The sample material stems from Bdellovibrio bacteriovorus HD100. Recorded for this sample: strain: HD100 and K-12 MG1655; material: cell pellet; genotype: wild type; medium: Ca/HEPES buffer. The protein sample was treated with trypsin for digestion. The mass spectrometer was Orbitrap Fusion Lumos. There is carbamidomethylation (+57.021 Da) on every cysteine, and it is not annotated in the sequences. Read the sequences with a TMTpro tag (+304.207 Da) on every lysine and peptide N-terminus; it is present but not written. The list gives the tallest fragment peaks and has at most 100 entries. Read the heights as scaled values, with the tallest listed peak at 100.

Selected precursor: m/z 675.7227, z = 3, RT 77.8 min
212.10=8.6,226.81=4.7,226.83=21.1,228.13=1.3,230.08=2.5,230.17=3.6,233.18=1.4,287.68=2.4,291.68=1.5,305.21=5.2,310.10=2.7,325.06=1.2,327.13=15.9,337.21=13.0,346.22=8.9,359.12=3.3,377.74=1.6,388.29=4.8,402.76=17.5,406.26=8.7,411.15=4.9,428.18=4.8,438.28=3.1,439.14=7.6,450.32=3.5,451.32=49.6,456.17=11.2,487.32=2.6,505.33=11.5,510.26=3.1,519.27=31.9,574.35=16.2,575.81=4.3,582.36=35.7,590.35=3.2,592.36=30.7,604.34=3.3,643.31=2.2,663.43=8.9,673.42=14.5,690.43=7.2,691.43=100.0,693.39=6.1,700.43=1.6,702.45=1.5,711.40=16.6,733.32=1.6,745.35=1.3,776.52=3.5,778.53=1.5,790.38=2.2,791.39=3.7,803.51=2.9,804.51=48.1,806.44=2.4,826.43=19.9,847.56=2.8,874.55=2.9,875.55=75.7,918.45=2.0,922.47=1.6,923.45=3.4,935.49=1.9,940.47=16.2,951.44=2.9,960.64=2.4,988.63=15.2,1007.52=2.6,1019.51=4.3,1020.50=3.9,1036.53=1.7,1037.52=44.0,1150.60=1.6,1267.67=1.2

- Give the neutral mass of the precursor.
  Neutral mass = 3 × (m/z − 1.00728) = 2024.146 Da.

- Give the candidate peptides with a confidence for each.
  1. TVSVLALPNDEMK, 99%

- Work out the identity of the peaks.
  212.10: internal-PN; 230.08: internal-ND; 291.68: y2 2+; 305.21: cleaved tag; 327.13: internal-PND; 359.12: internal-NDE; 406.26: b1; 451.32: y1; 456.17: internal-PNDE; 487.32: b2-H2O; 505.33: b2; 510.26: y6-H2O 2+; 519.27: y6 2+; 574.35: b3-H2O; 575.81: y7 2+; 582.36: y2; 592.36: b3; 663.43: a4; 673.42: b4-H2O; 691.43: b4; 693.39: y3-H2O; 711.40: y3; 776.52: a5; 804.51: b5; 826.43: y4; 847.56: a6; 875.55: b6; 922.47: y5-H2O; 923.45: y5-NH3; 940.47: y5; 960.64: a7; 988.63: b7; 1019.51: y6-H2O; 1020.50: y6-NH3; 1037.52: y6; 1150.60: y7